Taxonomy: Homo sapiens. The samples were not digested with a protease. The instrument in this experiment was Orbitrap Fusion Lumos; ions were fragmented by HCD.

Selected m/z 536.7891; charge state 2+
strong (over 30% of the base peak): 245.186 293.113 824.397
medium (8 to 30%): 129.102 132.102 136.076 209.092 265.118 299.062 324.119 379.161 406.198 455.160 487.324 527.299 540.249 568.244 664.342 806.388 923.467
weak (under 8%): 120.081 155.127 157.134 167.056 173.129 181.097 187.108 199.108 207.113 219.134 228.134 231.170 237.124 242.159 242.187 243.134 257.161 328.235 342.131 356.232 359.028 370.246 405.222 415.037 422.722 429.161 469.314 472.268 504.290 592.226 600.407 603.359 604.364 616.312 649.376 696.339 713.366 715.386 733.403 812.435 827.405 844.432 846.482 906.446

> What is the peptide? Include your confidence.
EPDMIKQVL (confidence 99%)

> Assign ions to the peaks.
132.102 -> y1, 199.108 -> a2, 209.092 -> b2-H2O, 231.170 -> y2, 324.119 -> b3-H2O, 342.131 -> b3, 356.232 -> int(KQV), 370.246 -> int(IKQ), 455.160 -> b4-H2O, 469.314 -> y4-H2O, 472.268 -> y8 2+, 487.324 -> y4, 568.244 -> b5-H2O, 600.407 -> y5, 696.339 -> b6-H2O, 713.366 -> int(PDMIKQ), 824.397 -> b7-H2O, 846.482 -> y7, 923.467 -> b8-H2O